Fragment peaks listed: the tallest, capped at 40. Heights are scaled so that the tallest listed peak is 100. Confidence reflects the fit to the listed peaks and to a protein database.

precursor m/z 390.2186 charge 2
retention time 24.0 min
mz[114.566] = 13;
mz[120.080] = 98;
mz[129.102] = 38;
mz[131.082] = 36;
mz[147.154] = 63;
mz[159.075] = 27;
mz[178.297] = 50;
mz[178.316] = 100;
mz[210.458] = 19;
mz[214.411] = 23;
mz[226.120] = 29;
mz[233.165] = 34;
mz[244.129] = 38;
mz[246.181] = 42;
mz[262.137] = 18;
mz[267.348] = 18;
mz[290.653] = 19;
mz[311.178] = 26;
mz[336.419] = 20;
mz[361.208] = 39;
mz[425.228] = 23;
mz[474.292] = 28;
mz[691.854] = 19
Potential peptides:
1) GTFLDVK - 98%
Modifications: none; Theoretical neutral mass: 778.4225 Da; Precursor error: +0.2 ppm; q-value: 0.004; Neutral mass: 778.423 Da; Stretches of unproven order: G1-T2, V6-K7
Explained peaks:
y2: 246.181
y3: 361.208
y4: 474.292
b2: 159.075
y1-H2O: 129.102
a2: 131.082
imm. F: 120.080

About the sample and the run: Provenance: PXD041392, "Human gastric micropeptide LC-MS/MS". The sample is from Homo sapiens. The peptides come from proteins digested with trypsin. Setup: Orbitrap Fusion Lumos, HCD.